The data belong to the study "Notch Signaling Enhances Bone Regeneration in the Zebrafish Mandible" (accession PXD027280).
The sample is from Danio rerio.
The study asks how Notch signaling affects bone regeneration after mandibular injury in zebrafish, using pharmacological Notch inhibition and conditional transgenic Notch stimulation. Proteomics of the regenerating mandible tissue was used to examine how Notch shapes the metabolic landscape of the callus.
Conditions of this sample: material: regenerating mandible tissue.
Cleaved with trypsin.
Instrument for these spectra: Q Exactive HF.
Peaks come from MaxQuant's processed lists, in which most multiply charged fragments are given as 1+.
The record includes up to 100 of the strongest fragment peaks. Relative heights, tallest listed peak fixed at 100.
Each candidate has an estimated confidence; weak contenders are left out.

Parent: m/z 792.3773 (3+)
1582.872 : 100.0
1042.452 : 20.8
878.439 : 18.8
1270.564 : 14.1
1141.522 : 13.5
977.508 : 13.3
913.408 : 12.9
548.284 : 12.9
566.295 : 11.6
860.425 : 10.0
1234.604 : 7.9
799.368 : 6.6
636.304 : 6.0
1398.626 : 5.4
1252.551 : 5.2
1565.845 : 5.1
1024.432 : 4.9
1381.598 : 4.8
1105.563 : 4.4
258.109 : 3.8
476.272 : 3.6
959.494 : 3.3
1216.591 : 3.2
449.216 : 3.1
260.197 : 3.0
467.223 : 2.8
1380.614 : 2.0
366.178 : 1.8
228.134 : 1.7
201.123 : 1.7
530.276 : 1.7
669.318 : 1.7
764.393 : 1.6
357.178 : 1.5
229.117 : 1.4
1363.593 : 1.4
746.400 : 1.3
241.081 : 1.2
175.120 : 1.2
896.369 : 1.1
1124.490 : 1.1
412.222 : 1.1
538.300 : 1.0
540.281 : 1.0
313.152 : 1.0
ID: EVHTVPTNVQEVENYC(cam)SELK
Certainty: 0.99
Formula: C101H159N27O37S; Calculated mass: 2374.1111 Da; Mass error: -0.4 ppm; Bond coverage: 15 of 19; Protein's organism: Danio rerio; Precursor neutral mass: 2374.110 Da; Order not shown by the fragments: E1-V2, P6-T7, S17-E18, L19-K20
Explained peaks: 201.123: a2; 228.134: VQ internal; 229.117: b2; 258.109: QE internal; 260.197: y2; 313.152: PTN internal; 357.178: VQE internal; 366.178: b3; 412.222: VPTN internal; 449.216: b4-H2O; 467.223: b4; 476.272: y4; 538.300: a5; 540.281: PTNVQ internal; 548.284: b5-H2O; 566.295: b5; 636.304: y5; 669.318: PTNVQE internal; 764.393: b7; 799.368: y6; 860.425: b8-H2O; 878.439: b8; 913.408: y7; 959.494: b9-H2O; 977.508: b9; 1024.432: y8-H2O; 1042.452: y8; 1105.563: b10; 1124.490: y9-NH3; 1141.522: y9; 1216.591: b11-H2O; 1234.604: b11; 1252.551: y10-H2O; 1270.564: y10; 1380.614: y11-H2O; 1381.598: y11-NH3; 1398.626: y11